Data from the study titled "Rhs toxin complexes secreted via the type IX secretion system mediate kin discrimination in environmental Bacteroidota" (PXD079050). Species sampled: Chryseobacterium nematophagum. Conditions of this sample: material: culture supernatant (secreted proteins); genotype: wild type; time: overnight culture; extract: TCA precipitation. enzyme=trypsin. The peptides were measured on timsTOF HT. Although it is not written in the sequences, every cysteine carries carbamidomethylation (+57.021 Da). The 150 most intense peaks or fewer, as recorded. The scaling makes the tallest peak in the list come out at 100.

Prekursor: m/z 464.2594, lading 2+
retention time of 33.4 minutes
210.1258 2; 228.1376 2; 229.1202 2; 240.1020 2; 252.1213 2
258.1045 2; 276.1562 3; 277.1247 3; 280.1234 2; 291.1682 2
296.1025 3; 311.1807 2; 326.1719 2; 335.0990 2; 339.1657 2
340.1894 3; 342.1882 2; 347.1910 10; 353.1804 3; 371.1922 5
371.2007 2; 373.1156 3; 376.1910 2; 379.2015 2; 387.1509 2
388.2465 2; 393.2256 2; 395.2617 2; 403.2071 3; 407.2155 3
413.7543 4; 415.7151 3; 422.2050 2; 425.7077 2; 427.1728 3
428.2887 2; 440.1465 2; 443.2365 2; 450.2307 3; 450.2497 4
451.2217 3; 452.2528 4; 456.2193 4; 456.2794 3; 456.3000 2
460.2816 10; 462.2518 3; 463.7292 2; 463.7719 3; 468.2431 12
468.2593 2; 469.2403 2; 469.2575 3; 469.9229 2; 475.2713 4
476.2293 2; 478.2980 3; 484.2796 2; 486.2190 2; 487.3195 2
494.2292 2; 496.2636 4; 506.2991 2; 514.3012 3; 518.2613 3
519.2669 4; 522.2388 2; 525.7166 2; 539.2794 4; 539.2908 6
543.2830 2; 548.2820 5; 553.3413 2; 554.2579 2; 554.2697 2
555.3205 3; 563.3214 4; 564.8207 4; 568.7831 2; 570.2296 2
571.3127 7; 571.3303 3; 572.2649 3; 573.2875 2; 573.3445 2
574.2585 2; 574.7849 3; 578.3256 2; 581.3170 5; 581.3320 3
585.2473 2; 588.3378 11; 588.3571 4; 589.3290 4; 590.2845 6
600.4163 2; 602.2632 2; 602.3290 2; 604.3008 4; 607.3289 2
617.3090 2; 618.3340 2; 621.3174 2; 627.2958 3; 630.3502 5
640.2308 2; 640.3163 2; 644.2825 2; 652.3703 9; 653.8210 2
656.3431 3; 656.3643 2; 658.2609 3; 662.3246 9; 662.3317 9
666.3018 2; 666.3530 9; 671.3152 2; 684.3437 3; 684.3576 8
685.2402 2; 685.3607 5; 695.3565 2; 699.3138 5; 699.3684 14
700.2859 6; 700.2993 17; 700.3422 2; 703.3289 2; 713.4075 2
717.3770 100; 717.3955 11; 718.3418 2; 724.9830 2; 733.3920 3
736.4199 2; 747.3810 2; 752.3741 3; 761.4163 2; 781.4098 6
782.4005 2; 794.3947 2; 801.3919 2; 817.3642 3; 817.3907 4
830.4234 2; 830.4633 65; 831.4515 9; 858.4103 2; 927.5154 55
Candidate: PIEQIAEK
Conf.: almost certain
Theoretical neutral mass: 926.5073 Da
Error: -3.3 ppm
Cleavages seen: 7 of 7
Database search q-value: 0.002
Neutral mass: 926.504 Da
Cleavage: one end was not made by the enzyme
Marked peaks:
276.1562  y2
347.1910  y3
460.2816  y4
588.3378  y5
717.3770  y6
830.4633  y7
340.1894  b3
468.2431  b4
581.3320  b5
652.3703  b6
781.4098  b7
571.3127  y5-NH3
699.3684  y6-H2O
700.3422  y6-NH3
407.2155  y7-NH3 2+
450.2307  b4-H2O
451.2217  b4-NH3
563.3214  b5-H2O
927.5154  p
353.1804  int. IEQ-H2O
371.1922  int. IEQ
484.2796  int. IEQI